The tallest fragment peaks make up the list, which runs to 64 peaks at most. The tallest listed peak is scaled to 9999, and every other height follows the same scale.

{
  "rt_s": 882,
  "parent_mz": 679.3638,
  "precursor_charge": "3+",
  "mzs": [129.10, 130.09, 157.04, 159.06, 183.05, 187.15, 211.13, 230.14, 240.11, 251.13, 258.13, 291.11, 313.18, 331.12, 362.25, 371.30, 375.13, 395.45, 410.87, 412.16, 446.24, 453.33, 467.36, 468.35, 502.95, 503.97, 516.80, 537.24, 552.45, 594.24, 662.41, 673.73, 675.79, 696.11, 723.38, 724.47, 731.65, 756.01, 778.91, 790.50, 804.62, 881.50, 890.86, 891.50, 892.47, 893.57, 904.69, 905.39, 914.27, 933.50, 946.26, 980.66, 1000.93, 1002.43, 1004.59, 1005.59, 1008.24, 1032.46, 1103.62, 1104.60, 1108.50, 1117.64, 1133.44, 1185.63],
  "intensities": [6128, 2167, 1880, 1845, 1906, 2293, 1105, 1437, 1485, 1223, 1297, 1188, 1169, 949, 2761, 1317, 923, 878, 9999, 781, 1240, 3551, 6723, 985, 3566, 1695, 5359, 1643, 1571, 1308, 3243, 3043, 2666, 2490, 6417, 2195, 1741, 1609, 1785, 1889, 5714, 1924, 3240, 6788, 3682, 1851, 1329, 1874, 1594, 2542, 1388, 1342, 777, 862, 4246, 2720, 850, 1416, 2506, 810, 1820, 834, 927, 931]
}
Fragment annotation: [(129.10, "y1-H2O"), (291.11, "y3"), (362.25, "b7²⁺"), (410.87, "b8²⁺"), (446.24, "y8²⁺"), (467.36, "b9²⁺"), (502.95, "y9²⁺"), (516.80, "b10²⁺"), (537.24, "b5"), (552.45, "y10²⁺"), (594.24, "b6"), (662.41, "y6"), (673.73, "precursor-H2O³⁺"), (723.38, "b7"), (724.47, "b7 M+1"), (790.50, "y7"), (891.50, "y8"), (892.47, "y8 M+1"), (933.50, "b9"), (1004.59, "y9"), (1005.59, "y9 M+1"), (1032.46, "b10"), (1103.62, "y10"), (1104.60, "y10 M+1")]
Best hit: GGREHGEPLVITKIEEGSK (99%)
Modified residues: none
Formula: C87H146N26O30
Precursor mass error: -0.1 ppm
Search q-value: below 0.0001
Protein: Protein Shroom2 (Shroom2, A2ALU4)
Precursor neutral mass: 2035.070 Da
Order not shown by the fragments: G1-H5, I14-E16, G17-K19

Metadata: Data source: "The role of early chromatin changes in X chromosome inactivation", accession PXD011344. Taxonomy: Mus musculus. Experimental condition: strain: TX1072 female embryonic stem cell line or derived clone; material: embryonic stem cell nuclear extract; extract: anti-FLAG immunoprecipitation, on-bead digest. The digestion used trypsin. Instrument: Orbitrap Fusion (fragmentation by HCD). Fragment tolerance: 0.5 m/z.